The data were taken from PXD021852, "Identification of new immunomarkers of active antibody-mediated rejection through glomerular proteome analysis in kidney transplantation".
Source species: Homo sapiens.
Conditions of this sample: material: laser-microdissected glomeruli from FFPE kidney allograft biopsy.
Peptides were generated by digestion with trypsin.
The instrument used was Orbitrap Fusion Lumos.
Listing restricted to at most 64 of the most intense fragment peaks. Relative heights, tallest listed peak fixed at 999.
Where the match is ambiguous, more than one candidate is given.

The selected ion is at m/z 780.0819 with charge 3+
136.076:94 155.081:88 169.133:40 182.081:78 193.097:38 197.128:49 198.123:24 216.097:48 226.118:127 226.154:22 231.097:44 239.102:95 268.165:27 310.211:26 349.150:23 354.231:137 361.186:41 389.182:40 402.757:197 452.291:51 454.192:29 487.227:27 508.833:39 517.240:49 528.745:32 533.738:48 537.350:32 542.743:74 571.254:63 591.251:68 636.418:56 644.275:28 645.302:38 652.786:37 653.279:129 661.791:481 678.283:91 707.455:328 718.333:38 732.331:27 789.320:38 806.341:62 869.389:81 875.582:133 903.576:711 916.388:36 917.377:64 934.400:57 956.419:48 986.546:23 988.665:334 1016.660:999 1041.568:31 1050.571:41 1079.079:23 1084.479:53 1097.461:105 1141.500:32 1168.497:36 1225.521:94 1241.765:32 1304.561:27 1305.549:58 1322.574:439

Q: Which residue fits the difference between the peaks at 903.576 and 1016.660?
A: Gap 113.084: leucine or isoleucine (L/I), residue mass 113.084.

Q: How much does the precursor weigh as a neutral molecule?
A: 2337.224 Da, where the mass equals 3 times (m/z − 1.00728).

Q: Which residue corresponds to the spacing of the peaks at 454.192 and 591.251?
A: The observed gap, 137.059, agrees with the residue mass of histidine (H), 137.059.

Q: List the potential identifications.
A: RPGIIVAPVLPGAYQQSHSQGY [0.99]

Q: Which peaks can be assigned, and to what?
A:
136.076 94 imm. Y
155.081 88 int(PG)
169.133 40 int(PV-28)
182.081 78 y1
193.097 38 none
197.128 49 int(PV)
198.123 24 none
216.097 48 int(QS)
226.118 127 int(PGA)
226.154 22 none
231.097 44 none
239.102 95 y2
268.165 27 int(PGI)
310.211 26 int(PVL)
349.150 23 y3-18
354.231 137 b7(2+)
361.186 41 none
389.182 40 int(PGAY)
402.757 197 b8(2+)
452.291 51 b9(2+)
454.192 29 y4
487.227 27 none
508.833 39 b10(2+)
517.240 49 int(PGAYQ)
528.745 32 none
533.738 48 none
537.350 32 b5
542.743 74 none
571.254 63 none
591.251 68 y5
636.418 56 b6
644.275 28 none
645.302 38 int(PGAYQQ)
652.786 37 y12-18(2+)
653.279 129 y12-17(2+)
661.791 481 y12(2+)
678.283 91 y6
707.455 328 b7
718.333 38 y13(2+)
732.331 27 none
789.320 38 y7-17
806.341 62 y7
869.389 81 none
875.582 133 a9
903.576 711 b9
916.388 36 y8-18
917.377 64 y8-17
934.400 57 y8
956.419 48 none
986.546 23 b19(2+)
988.665 334 a10
1016.660 999 b10
1041.568 31 b20-18(2+)
1050.571 41 b20(2+)
1079.079 23 b21(2+)
1084.479 53 none
1097.461 105 y9
1141.500 32 none
1168.497 36 y10
1225.521 94 y11
1241.765 32 b13
1304.561 27 y12-18
1305.549 58 y12-17
1322.574 439 y12

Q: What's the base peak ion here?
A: The peak at m/z 1016.660 is assigned to b10, which represents the first 10 residues (RPGIIVAPVL), charge 1+.

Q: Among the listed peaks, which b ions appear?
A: b5, b6, b7, b8, b9, b10, b13, b19, b20 and b21.

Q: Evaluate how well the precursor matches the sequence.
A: The deviation from the calculated m/z of 780.0816 is +0.4 ppm.